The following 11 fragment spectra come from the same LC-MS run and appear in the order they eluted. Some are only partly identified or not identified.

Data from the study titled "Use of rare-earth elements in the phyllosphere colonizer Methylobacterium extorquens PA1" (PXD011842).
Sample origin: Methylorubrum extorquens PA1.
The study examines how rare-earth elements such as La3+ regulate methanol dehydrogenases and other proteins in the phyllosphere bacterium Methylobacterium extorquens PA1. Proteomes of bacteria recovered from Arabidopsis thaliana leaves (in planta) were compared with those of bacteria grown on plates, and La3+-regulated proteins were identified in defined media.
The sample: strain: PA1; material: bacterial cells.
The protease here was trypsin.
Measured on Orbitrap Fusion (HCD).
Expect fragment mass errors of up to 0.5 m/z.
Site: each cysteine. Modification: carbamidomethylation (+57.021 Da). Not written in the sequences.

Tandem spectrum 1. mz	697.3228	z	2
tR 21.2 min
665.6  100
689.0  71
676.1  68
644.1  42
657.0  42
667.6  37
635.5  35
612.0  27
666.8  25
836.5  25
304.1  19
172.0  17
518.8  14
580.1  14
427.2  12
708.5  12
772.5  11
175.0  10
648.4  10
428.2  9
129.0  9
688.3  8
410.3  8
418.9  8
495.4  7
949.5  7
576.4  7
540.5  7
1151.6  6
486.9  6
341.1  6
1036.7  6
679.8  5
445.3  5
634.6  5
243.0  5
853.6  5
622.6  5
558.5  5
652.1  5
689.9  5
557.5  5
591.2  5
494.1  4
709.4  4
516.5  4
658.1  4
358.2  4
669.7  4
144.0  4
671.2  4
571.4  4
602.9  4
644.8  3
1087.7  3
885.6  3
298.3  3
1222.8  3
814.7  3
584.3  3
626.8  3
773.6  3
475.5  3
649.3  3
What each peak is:
175.0,y1
304.1,y2
580.1,y4
708.5,y5
836.5,y6
418.9,y6^2
949.5,y7
518.8,y8^2
1151.6,y9
576.4,y9^2
612.0,y10^2
172.0,b1
243.0,b2
358.2,b3
445.3,b4
341.1,b3-NH3
427.2,b4-H2O
144.0,a1
688.3,prec-H2O^2
709.4,y5 M+1
Matches:
  [+43.0058]-QADSIKQM[+15.9949]EER (probable)
Elemental formula: C54H92N18O23S; Theoretical neutral mass: 1392.6303 Da; Mass error: +0.5 ppm; Explained intensity: 26%; Residues the ladder does not order: M8-E9

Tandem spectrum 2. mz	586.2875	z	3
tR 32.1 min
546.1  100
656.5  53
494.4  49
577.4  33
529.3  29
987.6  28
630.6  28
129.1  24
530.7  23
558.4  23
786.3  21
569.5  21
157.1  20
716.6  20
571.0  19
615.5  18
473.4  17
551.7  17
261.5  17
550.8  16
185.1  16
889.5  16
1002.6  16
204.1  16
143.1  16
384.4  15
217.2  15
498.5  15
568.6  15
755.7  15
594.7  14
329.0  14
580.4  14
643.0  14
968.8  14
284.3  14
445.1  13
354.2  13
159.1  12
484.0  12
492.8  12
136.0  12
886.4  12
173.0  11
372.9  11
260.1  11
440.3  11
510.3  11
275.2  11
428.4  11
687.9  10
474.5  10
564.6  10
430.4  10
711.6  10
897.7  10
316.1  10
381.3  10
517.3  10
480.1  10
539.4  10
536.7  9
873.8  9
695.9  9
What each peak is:
284.3,y2
498.5,y4
569.5,y5
656.5,y6
755.7,y7
594.7,y11^2
643.0,y12^2
473.4,b4
1002.6,b9
630.6,b12^2
580.4,prec-H2O^3
Matches:
  [+43.0058]-EGRSPSESEVSATLHK (likely)

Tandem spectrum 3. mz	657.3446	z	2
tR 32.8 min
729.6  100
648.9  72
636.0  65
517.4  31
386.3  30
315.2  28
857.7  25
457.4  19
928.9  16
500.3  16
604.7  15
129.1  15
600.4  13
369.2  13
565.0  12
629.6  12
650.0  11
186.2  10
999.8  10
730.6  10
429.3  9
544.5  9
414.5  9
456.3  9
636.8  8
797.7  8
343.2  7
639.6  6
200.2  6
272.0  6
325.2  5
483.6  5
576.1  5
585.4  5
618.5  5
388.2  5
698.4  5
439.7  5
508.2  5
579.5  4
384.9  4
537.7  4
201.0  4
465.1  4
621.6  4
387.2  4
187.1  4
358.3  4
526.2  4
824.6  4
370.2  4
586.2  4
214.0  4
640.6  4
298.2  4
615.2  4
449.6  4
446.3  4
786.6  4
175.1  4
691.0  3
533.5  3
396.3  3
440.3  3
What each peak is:
175.1,y1
446.3,y4
517.4,y5
729.6,y7
857.7,y8
928.9,y9
999.8,y10
565.0,y11^2
600.4,y12^2
186.2,b2
315.2,b3
386.3,b4
457.4,b5
585.4,b6
797.7,b8
358.3,a4
500.3,y10^2 or y5-NH3
387.2,b4 M+1
730.6,y7 M+1
Matches:
  [+43.0058]-AAEAAKPDAGTLR (likely)

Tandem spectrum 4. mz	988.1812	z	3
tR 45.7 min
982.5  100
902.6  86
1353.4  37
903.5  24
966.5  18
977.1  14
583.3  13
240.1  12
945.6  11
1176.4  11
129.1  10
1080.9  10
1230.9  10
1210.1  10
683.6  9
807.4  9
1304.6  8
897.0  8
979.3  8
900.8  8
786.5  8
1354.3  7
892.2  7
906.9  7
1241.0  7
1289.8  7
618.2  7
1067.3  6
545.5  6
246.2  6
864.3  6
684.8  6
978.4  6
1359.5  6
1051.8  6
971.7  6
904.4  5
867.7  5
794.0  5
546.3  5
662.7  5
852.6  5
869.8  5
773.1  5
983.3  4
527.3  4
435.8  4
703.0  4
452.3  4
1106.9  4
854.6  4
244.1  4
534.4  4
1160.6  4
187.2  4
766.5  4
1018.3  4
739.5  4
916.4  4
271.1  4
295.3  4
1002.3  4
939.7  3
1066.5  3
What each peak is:
246.2,y2
545.5,y5
786.5,y14^2
892.2,y17^2
977.1,y19^2
1176.4,y23^2
1304.6,y25^2
1353.4,y26^2
902.6,y26^3
945.6,y27^3
867.7,b17^2
683.6,b20^3
1210.1,b23^2
129.1,y1-H2O
527.3,y5-H2O
240.1,b2-H2O
982.5,prec-H2O^3
Matches:
  EKPQEGEIVAVGPGARDEQGRVN[+0.9840]ALDVK (possible)
  EKPQEGEIVAVGPGARDEQ[+0.9840]GRVNALDVK (unlikely)
The fragments leave the site open.

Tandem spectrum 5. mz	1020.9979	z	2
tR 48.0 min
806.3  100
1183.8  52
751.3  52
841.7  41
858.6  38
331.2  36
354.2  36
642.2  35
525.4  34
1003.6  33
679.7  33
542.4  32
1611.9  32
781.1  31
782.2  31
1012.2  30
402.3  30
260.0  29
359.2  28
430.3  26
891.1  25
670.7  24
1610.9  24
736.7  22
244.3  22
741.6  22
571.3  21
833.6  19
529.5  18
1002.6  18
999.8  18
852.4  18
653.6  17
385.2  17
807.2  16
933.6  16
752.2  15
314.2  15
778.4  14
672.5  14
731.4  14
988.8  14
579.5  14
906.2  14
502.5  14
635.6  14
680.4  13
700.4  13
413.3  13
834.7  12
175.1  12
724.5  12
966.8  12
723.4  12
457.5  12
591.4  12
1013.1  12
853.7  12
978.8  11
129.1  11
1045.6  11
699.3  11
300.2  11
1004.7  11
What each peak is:
244.3,y2
457.5,y4
571.3,y5
670.7,y6
833.6,y7
635.6,y11^2
1610.9,y14
806.3,y14^2
841.7,y15^2
891.1,y16^2
129.1,b2
260.0,b3
359.2,b4
430.3,b5
642.2,b7
331.2,a4
402.3,a5
834.7,y7 M+1
Matches:
  AGMVAPDETTYAYVNGRPK selected as M+1 (confident)
Elemental formula: C89H138N24O29S; Theoretical neutral mass: 2038.9782 Da; Explained intensity: 36%; Species: Methylorubrum extorquens; Residues the ladder does not order: A1-G2, P6-D7, T9-A12, G16-R17, P18-K19

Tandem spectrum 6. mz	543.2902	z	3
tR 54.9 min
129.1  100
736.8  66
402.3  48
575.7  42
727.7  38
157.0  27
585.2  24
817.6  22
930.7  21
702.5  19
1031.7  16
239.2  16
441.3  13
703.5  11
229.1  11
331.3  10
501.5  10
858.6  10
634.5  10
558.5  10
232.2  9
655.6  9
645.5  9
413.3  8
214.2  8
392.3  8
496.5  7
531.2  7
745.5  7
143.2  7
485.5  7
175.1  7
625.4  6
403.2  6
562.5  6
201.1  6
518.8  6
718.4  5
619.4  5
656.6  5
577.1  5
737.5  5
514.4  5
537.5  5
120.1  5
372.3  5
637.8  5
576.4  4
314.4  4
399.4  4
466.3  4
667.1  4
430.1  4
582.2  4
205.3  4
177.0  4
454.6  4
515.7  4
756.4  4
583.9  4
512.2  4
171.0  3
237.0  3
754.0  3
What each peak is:
175.1,y1
232.2,y2
331.3,y3
402.3,y4
501.5,y5
558.5,y6
645.5,y7
702.5,y8
817.6,y9
930.7,y10
1031.7,y11
585.2,y12^2
634.5,y13^2
736.8,y15^2
214.2,b3
727.7,b16^2
129.1,a2
120.1,imm F
403.2,y4 M+1
703.5,y8 M+1
Matches:
  GVGFVHTLN[+0.9840]GSGVAVGR (confident)
Elemental formula: C71H114N22O22; Theoretical neutral mass: 1626.8478 Da; Mass error: +0.6 ppm; Explained intensity: 59%; Species: Methylorubrum extorquens; Residues the ladder does not order: G1-V2

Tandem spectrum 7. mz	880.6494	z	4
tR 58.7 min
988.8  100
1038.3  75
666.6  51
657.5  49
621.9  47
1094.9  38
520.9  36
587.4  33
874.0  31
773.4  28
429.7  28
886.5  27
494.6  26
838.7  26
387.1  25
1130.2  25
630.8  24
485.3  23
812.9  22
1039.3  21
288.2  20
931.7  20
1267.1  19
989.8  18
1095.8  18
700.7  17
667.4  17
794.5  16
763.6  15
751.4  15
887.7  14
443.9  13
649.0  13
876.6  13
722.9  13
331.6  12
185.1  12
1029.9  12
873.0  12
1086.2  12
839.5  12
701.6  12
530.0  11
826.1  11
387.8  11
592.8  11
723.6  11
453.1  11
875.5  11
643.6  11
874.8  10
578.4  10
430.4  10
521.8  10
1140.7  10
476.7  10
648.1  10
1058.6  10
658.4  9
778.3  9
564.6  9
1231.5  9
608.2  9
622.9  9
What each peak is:
288.2,y4^2
751.4,y13^2
874.0,y16^2
931.7,y17^2
988.8,y18^2
1038.3,y19^2
1094.9,y20^2
1231.5,y23^2
1267.1,y24^2
773.4,b6
387.1,b6^2
886.5,b7
443.9,b7^2
1058.6,b9
587.4,b10^2
630.8,b11^2
666.6,b12^2
722.9,b13^2
Matches:
  M[+15.9949]DREPQITADSALVN[+0.9840]DASSTGFSQGYEGRDER (possible)
  M[+15.9949]DREPQITADSALVNDASSTGFSQGYEGRDER selected as M+1 (possible)
Deamidation and a 13C precursor both add about 1 Da.
Species: Methylorubrum extorquens

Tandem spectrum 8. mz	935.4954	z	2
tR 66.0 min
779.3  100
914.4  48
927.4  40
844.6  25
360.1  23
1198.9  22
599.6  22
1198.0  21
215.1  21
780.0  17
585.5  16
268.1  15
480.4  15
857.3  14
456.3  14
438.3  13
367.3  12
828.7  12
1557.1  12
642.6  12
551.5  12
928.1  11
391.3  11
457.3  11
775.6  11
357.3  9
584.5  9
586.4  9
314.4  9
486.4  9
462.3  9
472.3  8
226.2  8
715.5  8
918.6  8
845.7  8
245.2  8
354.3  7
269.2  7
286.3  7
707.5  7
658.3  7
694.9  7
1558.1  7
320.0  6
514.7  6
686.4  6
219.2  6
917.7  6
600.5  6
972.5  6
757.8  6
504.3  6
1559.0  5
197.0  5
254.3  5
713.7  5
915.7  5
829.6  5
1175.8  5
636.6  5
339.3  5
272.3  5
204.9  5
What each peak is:
844.6,y8
972.5,y9
1198.0,y11
599.6,y11^2
1557.1,y14
779.3,y14^2
828.7,y15^2
857.3,y16^2
215.1,b2
314.4,b3
286.3,a3
927.4,prec-NH3^2
845.7,y8 M+1
1558.1,y14 M+1
Matches:
  [+43.0058]-NGVPFDPQKPTITSGIR (unlikely)

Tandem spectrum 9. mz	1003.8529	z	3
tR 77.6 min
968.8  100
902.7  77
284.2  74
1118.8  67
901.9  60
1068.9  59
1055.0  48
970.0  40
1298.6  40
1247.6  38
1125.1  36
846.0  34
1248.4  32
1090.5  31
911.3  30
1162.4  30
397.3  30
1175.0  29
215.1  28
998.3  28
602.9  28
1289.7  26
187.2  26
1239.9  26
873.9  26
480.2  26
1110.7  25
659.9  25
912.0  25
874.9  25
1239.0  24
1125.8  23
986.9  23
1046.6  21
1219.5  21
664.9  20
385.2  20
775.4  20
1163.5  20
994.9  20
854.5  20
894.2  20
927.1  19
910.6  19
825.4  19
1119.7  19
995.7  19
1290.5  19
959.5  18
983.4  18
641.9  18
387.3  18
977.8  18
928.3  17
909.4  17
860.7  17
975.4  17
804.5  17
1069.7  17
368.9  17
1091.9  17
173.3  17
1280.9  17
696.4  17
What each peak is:
602.9,y11^2
911.3,y17^2
968.8,y18^2
1055.0,y20^2
1090.5,y21^2
1118.8,y22^2
1162.4,y23^2
775.4,y23^3
1219.5,y24^2
1247.6,y25^2
1298.6,y26^2
215.1,b2
1125.8,b23^2
284.2,b3-H2O
397.3,b4-H2O
187.2,a2
387.3,a4
Matches:
  LTSITGNSGATAN[+0.9840]GQGNFLLDTDIKGTLTK (possible)
  LTSITGNSGATANGQGN[+0.9840]FLLDTDIKGTLTK (unlikely)
  LTSITGNSGATANGQ[+0.9840]GNFLLDTDIKGTLTK (unlikely)
The fragments leave the site open.

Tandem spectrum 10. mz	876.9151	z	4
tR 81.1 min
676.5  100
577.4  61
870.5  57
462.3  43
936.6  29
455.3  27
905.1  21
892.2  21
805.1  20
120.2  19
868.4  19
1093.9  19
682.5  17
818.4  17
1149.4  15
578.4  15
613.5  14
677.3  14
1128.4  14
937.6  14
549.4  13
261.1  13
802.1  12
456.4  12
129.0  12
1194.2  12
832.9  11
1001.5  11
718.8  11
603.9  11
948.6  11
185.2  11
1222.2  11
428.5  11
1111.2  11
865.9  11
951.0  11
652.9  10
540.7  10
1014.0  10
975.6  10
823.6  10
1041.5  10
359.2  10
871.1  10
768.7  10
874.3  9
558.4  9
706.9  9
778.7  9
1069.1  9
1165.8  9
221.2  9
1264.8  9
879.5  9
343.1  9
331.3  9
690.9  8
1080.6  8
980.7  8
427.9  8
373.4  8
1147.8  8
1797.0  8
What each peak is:
462.3,y4
577.4,y5
676.5,y6
936.6,y8
778.7,y14^2
805.1,b14^2
870.5,b15^2
975.6,b17^2
1041.5,b18^2
1149.4,b20^2
823.6,b22^3
1111.2,b30^3
120.2,imm F
578.4,y5 M+1
677.3,y6 M+1
937.6,y8 M+1
Matches:
  SVKDIKEQDVYMGDMPLMTDNGTFIVN[+0.9840]GTER (probable)
Elemental formula: C149H238N38O53S3; Theoretical neutral mass: 3503.6259 Da; Mass error: +1.5 ppm; Explained intensity: 44%; Species: Methylorubrum extorquens; Residues the ladder does not order: S1-D14, P16-L17, T19-D20, N21-G22, F24-I25, G28-E30

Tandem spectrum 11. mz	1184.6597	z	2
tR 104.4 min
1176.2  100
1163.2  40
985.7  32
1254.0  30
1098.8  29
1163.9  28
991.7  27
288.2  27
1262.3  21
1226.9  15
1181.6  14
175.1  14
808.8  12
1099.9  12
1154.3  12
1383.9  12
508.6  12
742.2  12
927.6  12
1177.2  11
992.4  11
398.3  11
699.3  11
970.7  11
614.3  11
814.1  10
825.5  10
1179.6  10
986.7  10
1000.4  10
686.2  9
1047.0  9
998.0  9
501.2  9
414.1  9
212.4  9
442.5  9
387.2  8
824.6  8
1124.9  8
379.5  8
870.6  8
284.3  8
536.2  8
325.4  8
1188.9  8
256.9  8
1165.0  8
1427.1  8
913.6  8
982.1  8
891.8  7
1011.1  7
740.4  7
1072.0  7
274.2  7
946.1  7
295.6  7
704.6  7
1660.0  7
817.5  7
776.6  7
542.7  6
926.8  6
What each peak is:
175.1,y1
288.2,y2
704.6,y6
817.5,y7
985.7,y9
1098.8,y10
1226.9,y11
1427.1,y13
814.1,y15^2
991.7,y19^2
387.2,b3
501.2,b5
614.3,b6
742.2,b7
1383.9,b13
776.6,b15^2
870.6,y8-H2O
825.5,b8-H2O
986.7,y9 M+1
1099.9,y10 M+1
Matches:
  [+43.0058]-EVDGGLQTVSLKLPAIVTTDLR (probable)
Elemental formula: C103H178N28O35; Theoretical neutral mass: 2367.3009 Da; Mass error: +1.6 ppm; Explained intensity: 32%; Residues the ladder does not order: E1-D3, T8-V9, S10-L11, P14-A15, V17-D20